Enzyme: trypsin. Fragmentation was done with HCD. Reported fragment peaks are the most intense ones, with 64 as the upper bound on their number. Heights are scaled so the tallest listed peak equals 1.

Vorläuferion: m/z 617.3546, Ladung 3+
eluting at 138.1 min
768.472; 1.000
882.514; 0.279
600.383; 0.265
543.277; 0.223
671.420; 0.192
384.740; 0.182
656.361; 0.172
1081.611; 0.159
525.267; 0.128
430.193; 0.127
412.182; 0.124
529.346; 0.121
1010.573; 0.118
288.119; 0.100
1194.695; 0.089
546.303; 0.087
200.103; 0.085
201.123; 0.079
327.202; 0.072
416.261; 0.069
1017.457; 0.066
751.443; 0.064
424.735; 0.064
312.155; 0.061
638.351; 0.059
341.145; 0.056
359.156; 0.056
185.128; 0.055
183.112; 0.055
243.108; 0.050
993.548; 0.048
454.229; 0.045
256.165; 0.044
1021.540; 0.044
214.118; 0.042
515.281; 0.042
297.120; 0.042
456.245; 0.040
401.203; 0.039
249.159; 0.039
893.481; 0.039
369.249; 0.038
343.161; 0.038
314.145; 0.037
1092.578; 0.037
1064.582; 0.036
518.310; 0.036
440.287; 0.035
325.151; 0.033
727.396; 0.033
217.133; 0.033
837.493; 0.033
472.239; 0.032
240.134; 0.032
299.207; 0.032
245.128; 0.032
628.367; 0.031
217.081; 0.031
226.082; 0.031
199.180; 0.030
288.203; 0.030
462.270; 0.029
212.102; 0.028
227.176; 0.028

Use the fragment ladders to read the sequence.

The precursor ion at m/z 617.3546 carries charge 3+, so its neutral mass is 1849.042 Da.

From a start of water plus a proton (19.018), the y ions read from the C-terminal end:
y2 288.203: +269.185 = a gap, perhaps L/I + R
y3 416.261: +128.058 = Q
y4 529.346: +113.085 = L/I
y5 600.383: +71.037 = A
y6 671.420: +71.037 = A
y7 768.472: +97.052 = P
y8 882.514: +114.042 = N
y9 1010.573: +128.059 = Q
y10 1081.611: +71.038 = A
y11 1194.695: +113.084 = L/I
From the last y ion up to MH+: 655.35 = a gap of unknown composition

b ladder from the N-terminus, baseline proton = 1.007:
b2 201.123: +200.116 = a gap, perhaps L/I + S, or T + V
b4 401.203: +200.080 = a gap, perhaps A + E, or C + P
b5 472.239: +71.036 = A
b6 543.277: +71.038 = A
b7 656.361: +113.084 = L/I

What the steps support is {200.116}{200.080}AALLAQNPAALQ{269.185}; they leave the rest open. Mass does not tell L from I, so L stands for either.

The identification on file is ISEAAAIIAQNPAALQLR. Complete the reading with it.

IS weighs 200.116, for the gap of 200.116.
EA weighs 200.080, for the gap of 200.080.
LR weighs 269.185, for the gap of 269.185.
Calculated mass 1849.042 Da; observed 1849.042 Da.

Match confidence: 0.99
Fragment matches:
y2 288.20
y3 416.26
y4 529.35
y5 600.38
y6 671.42
y7 768.47
y7^2+ 384.74
y8 882.51
y9 1010.57
y10 1081.61
y11 1194.70
b2 201.12
b4 401.20
b5 472.24
b6 543.28
b7 656.36
y9-17 993.55
b2-18 183.11
b3-18 312.16
b5-18 454.23
b6-18 525.27
b7-18 638.35
b11-18 1064.58
a6 515.28
a7 628.37
internal AI 185.13
internal II-28 199.18
internal AQ 200.10
internal NP 212.10
internal AAA 214.12
internal SE 217.08
internal II 227.18
internal PAA 240.13
internal QN 243.11
internal AAI 256.17
internal SEA 288.12
internal AQN 314.15
internal AAAI 327.20
internal EAAA 343.16
internal SEAA 359.16
internal AAII 369.25